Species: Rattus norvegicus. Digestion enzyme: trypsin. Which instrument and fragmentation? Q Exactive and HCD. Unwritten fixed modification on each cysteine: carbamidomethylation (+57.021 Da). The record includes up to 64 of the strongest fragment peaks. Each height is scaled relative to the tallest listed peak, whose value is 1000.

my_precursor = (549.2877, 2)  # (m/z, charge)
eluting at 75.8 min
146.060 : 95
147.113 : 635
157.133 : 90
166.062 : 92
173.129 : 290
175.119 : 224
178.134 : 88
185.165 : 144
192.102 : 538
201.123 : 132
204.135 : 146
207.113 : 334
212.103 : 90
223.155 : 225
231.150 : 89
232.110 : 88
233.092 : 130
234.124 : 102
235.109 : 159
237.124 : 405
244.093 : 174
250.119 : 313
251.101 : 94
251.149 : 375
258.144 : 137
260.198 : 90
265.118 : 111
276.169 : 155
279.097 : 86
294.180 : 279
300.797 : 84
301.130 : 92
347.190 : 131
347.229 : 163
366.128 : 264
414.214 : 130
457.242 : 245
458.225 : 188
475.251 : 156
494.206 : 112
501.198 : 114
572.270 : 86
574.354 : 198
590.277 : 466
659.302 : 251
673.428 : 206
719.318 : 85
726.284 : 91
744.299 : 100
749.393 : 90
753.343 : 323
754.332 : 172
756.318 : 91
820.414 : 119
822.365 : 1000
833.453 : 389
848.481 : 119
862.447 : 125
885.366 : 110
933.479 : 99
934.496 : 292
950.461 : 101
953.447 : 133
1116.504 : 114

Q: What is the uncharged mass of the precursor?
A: 1096.561 Da, from (m/z − 1.00728) × 2.

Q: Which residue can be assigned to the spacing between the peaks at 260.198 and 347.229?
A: A gap of 87.031 fits serine (S), residue mass 87.032.

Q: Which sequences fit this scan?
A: YTCVNLSIK [99%]

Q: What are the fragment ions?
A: 147.113 -> y1; 237.124 -> a2; 833.453 -> y7; 934.496 -> y8; 673.428 -> y6; 574.354 -> y5; 347.229 -> y3; 265.118 -> b2; 260.198 -> y2
Probably co-isolated: FKYSDYFK (2+), giving 276.169 -> b2; 294.180 -> y2; 457.242 -> y3; 572.270 -> y4; 659.302 -> y5; 822.365 -> y6; 950.461 -> y7